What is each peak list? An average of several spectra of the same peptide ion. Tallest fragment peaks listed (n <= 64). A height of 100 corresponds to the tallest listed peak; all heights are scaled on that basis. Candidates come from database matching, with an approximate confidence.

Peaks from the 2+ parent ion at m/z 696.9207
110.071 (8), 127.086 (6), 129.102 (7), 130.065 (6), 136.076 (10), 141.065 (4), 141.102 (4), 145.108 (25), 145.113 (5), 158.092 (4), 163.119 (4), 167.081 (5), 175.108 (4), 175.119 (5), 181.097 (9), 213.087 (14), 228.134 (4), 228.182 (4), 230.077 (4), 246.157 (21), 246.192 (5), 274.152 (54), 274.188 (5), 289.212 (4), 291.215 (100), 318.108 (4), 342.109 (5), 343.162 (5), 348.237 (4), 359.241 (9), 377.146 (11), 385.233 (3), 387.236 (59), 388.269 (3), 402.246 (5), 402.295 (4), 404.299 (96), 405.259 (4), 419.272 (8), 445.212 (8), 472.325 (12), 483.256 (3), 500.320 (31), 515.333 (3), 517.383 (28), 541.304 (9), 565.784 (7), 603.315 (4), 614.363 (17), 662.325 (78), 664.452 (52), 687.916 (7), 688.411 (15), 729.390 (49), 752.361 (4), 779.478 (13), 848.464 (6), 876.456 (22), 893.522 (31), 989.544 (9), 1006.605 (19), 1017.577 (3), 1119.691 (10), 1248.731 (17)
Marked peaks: 291.215 (y1) | 404.299 (y2) | 517.383 (y3) | 664.452 (y4) | 779.478 (y5) | 893.522 (y6) | 1006.605 (y7) | 1119.691 (y8) | 274.152 (b1) | 387.236 (b2) | 500.320 (b3) | 614.363 (b4) | 729.390 (b5) | 876.456 (b6) | 989.544 (b7) | 274.188 (y1-NH3) | 246.157 (a1) | 359.241 (a2) | 472.325 (a3) | 848.464 (a6) | 687.916 (parent-H2O++) | 688.411 (parent-NH3++) | 228.134 (int IN) | 230.077 (int ND) | 343.162 (int IND) | 377.146 (int NDF) | 145.108 (intact tag)
Ranked matches: {"[iTRAQ4plex]-EIINDFIIK[iTRAQ4plex]": "99%"}
Molecular formula: C60[13C]6H109N13[15N]2O17
Calculated mass: 1391.8268 Da
Share of listed intensity explained: 72%
Backbone bonds with an ion: 8 of 8
Order taken from the database: none

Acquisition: Biological source: Plasmodium falciparum. Precursors were fragmented using HCD.